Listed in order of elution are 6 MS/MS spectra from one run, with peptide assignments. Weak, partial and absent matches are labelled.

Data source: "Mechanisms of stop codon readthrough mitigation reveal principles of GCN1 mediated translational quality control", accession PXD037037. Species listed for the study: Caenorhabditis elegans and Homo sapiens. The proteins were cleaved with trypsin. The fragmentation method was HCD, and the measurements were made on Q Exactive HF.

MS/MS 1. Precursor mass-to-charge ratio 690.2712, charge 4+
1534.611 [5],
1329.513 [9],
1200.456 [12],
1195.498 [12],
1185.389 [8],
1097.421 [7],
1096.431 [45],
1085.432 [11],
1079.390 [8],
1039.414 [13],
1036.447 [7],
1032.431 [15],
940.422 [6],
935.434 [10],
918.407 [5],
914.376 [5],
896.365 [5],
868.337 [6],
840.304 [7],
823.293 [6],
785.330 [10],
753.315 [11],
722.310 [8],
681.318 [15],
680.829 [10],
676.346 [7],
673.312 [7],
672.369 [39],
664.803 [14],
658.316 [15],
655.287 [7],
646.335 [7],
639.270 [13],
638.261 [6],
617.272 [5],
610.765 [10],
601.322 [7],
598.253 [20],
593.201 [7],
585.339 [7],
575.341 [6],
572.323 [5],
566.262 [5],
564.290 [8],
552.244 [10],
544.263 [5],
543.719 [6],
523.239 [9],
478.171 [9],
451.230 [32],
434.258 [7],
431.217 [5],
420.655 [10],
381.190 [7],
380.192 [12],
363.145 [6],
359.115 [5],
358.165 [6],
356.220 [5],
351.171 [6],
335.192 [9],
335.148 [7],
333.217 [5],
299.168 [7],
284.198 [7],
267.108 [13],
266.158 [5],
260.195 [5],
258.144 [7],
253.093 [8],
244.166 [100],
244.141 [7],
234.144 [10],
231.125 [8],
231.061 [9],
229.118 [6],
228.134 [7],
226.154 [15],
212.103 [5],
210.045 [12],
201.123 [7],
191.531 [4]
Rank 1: KHDNDDDDDDEDGNEFDNRHDPK isolated at M+1 (strong)
Assigned peaks:
ion	m/z
y_2-H2O	226.154
y_2	244.166
b_2	266.158
b_6^2	363.145
b_3	381.190
b_7^2	420.655
b_8^2	478.171
b_10^2	593.201
y_11^2	664.803
y_12^2	722.310
b_7-NH3	823.293
b_7	840.304
b_10	1185.389

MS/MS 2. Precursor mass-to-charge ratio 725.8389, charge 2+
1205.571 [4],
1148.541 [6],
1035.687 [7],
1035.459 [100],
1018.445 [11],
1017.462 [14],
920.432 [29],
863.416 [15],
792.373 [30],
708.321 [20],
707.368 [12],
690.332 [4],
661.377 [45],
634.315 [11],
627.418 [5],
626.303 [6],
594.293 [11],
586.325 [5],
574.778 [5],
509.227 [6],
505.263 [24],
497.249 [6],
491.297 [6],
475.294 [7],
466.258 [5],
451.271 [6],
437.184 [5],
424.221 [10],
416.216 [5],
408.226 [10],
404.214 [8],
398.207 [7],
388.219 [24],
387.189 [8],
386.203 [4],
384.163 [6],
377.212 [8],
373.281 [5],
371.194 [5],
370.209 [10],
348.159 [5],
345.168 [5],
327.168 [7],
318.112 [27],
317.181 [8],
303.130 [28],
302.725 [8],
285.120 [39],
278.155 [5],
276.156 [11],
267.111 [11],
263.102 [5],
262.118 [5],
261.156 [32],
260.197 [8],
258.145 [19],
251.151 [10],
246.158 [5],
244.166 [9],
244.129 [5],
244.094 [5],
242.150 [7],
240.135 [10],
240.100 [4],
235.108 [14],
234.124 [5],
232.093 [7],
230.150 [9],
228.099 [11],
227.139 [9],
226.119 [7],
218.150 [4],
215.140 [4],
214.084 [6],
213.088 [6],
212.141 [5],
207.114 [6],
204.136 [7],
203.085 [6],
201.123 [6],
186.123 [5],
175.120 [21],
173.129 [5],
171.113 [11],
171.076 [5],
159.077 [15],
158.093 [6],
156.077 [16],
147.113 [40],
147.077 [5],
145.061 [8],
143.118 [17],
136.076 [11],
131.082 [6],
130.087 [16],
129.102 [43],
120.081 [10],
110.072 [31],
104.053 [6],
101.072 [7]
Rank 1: ASSGIN[+0.9840]GAGTETQEK (very strong)
Assigned peaks:
ion	m/z
Q immonium	101.072
y_1-H2O	129.102
y_1-NH3	130.087
a_2	131.082
int(GI-CO)	143.118
int(SG)	145.061
y_1	147.113
b_2	159.077
int(GI)	171.113
int(SSG-H2O)	214.084
b_3-H2O	228.099
int(SSG)	232.093
int(N[+0.9840]GA)	244.094
y_2-H2O	258.145
y_2	276.156
b_4-H2O	285.120
b_4	303.130
y_3-H2O	386.203
y_3-NH3	387.189
a_5	388.219
b_5-H2O	398.207
y_3	404.214
b_5	416.216
y_4	505.263
y_10-H2O^2	509.227
y_11^2	574.778
y_5	634.315
y_7	792.373
y_8	863.416
y_9	920.432
y_10-H2O	1017.462
y_10-NH3	1018.445
y_10	1035.459
y_11	1148.541
y_12	1205.571

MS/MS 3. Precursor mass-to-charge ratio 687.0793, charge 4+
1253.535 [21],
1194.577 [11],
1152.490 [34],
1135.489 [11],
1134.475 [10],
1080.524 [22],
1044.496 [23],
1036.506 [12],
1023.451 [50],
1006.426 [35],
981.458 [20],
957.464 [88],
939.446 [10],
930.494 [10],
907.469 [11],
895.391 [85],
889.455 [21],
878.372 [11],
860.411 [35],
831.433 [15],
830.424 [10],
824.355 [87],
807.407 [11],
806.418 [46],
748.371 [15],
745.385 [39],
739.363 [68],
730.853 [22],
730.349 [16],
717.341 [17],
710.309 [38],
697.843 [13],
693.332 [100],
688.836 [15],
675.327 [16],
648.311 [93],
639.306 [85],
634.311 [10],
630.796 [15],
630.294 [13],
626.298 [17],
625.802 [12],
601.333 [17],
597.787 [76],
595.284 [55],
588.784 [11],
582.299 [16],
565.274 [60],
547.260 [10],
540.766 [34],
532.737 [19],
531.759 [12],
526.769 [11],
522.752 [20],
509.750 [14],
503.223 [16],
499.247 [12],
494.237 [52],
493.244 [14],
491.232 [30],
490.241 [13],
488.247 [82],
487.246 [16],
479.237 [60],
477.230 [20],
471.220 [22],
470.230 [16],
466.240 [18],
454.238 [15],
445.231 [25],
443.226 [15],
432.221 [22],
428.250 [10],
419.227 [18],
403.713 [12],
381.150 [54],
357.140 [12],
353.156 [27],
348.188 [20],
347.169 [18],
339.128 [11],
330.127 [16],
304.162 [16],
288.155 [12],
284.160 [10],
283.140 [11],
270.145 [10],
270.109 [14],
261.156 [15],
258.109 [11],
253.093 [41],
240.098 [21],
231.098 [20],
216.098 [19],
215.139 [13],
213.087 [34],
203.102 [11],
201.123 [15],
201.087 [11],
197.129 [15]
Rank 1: TNHIGHTGYVNTVTVSP[+15.9949]DGSLC[+57.0215]ASGGK (moderate)
Assigned peaks:
ion	m/z
b_2	216.098
y_3	261.156
int(TVS-H2O)	270.145
int(TVS)	288.155
y_4	348.188
b_3	353.156
y_5	419.227
int(HIGH)	445.231
b_4	466.240
b_9^2	491.232
b_14^3	499.247
b_10-H2O^2	531.759
y_11^2	532.737
b_10^2	540.766
b_11-H2O^2	588.784
b_11^2	597.787
b_12-H2O^2	639.306
b_12^2	648.311
b_13-H2O^2	688.836
b_13^2	697.843
y_15-NH3^2	717.341
b_14-H2O^2	739.363
b_14^2	748.371
b_9	981.458
b_10	1080.524
y_12-NH3	1134.475
y_12-NH3 isotope	1135.489
b_11	1194.577

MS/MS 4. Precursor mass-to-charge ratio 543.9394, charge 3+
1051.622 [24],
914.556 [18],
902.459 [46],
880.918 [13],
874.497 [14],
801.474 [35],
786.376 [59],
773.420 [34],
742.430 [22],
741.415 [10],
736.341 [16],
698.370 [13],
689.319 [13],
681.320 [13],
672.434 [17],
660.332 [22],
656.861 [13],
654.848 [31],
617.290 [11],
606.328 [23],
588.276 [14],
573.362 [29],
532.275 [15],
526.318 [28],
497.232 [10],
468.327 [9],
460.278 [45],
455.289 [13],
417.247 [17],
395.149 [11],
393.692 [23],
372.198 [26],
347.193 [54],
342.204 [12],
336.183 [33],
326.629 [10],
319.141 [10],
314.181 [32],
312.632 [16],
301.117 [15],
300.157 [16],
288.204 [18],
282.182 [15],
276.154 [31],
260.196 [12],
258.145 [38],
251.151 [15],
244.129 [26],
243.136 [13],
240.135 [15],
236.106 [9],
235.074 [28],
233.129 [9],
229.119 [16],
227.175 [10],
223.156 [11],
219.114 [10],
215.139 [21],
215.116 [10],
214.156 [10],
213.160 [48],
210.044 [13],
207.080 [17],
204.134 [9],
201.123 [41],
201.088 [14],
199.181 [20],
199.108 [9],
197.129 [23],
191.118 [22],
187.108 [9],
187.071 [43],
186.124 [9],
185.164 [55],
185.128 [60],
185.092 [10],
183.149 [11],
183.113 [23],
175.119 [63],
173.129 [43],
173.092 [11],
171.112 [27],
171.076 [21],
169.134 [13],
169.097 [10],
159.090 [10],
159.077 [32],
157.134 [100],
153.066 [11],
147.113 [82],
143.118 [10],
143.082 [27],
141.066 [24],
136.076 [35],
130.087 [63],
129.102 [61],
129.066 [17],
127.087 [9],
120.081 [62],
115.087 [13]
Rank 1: M[+15.9949]SSPC[+57.0215]HIEVILAEK (very strong)
Assigned peaks:
ion	m/z
y_1-H2O	129.102
y_1-NH3	130.087
y_1	147.113
b_2-CH4SO	171.076
a_2	207.080
b_2	235.074
y_2-H2O	258.145
y_2	276.154
int(IEV)	342.204
y_3	347.193
int(PC[+57.0215]H)	395.149
int(IEVI)	455.289
y_4	460.278
y_9^2	526.318
y_5	573.362
y_10^2	606.328
y_11^2	654.848
y_6	672.434
y_12^2	698.370
int(PC[+57.0215]HIEV)	736.341
y_7	801.474
y_8	914.556
y_9	1051.622

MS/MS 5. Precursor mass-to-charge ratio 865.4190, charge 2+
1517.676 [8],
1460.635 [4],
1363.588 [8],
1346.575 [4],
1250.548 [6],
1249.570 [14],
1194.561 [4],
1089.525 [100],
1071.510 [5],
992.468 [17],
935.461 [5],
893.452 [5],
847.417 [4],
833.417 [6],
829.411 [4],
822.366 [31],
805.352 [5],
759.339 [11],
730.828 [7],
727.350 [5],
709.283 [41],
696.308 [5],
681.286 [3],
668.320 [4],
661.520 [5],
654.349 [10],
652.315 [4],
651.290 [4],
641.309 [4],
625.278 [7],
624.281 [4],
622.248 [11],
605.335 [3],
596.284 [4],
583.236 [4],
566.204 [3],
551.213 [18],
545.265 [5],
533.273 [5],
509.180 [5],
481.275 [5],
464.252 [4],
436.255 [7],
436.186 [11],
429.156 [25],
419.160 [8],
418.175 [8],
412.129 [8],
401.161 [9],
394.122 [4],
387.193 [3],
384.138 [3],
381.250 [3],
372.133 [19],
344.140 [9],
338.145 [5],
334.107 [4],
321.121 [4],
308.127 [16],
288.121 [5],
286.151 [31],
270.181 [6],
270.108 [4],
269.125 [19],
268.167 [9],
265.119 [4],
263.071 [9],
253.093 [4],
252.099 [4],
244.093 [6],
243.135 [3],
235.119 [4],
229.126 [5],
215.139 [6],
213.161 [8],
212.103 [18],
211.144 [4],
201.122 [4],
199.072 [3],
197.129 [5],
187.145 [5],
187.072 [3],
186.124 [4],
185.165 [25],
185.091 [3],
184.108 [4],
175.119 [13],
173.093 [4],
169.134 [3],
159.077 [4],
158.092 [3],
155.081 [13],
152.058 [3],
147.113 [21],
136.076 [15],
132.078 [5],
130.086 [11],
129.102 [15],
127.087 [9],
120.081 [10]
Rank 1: LVGPNC[+57.0215]PGIISADQ[+0.9840]C[+57.0215]K (very strong)
Assigned peaks:
ion	m/z
int(GP-CO)	127.087
y_1-H2O	129.102
y_1-NH3	130.086
y_1	147.113
int(GP)	155.081
int(SA)	159.077
int(PN-CO)	184.108
a_2	185.165
int(AD)	187.072
int(IS)	201.122
int(PN)	212.103
b_2	213.161
int(PGI)	268.167
int(GPN)	269.125
b_3	270.181
int(PNC[+57.0215])	372.133
int(PGII)	381.250
y_3-H2O	418.175
y_3-NH3	419.160
int(GPNC[+57.0215])	429.156
y_3	436.186
b_5-NH3	464.252
b_5	481.275
y_10^2	545.265
y_4	551.213
y_5	622.248
b_6-NH3	624.281
y_11^2	625.278
b_6	641.309
y_6	709.283
y_13^2	730.828
y_14^2	759.339
y_7-NH3	805.352
y_7	822.366
y_8	935.461
y_9	992.468
y_10-H2O	1071.510
y_10	1089.525
y_11	1249.570
y_12-NH3	1346.575
y_12	1363.588
y_13	1460.635
y_14	1517.676

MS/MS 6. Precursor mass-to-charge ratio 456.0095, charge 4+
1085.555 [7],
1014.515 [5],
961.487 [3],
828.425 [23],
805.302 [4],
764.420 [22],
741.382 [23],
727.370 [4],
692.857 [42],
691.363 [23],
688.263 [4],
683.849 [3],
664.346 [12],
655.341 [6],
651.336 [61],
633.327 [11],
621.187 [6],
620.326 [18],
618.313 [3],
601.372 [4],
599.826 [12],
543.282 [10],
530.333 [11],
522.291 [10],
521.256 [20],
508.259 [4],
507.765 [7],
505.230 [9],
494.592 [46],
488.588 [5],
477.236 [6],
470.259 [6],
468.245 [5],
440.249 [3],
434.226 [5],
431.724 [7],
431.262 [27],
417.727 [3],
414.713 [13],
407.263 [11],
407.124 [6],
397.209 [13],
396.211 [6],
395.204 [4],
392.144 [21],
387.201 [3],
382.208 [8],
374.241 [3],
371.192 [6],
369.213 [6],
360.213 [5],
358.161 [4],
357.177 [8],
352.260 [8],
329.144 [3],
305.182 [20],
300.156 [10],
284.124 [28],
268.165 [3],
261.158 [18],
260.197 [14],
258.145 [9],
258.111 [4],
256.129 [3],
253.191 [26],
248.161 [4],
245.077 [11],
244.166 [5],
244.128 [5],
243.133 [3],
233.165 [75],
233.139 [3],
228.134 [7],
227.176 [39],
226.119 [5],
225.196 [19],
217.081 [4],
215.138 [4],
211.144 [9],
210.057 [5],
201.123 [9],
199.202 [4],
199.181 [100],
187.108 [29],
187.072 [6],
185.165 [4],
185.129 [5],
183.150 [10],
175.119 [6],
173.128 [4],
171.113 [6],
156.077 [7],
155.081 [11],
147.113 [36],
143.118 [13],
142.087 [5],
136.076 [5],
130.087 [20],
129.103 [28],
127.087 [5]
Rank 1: LILPGELAK[+58.0055]HAVSEGTK (moderate)
Assigned peaks:
ion	m/z
y_1-H2O	129.103
y_1-NH3	130.087
y_1	147.113
a_2	199.181
b_2	227.176
y_2	248.161
int(AVS)	258.145
int(LPG)	268.165
int(PGE)	284.124
int(GEL)	300.156
y_3	305.182
int(GELA)	371.192
int(AK[+58.0055]H)	395.204
int(LPGE)	397.209
y_8^2	414.713
y_4	434.226
int(PGELA)	468.245
y_14^3	494.592
y_9^2	507.765
y_5	521.256
y_10^2	543.282
y_11^2	599.826
y_6	620.326
y_12-H2O^2	655.341
y_12^2	664.346
y_13-H2O^2	683.849
y_7	691.363
y_13^2	692.857
y_14^2	741.382
y_8	828.425
y_9	1014.515
y_10	1085.555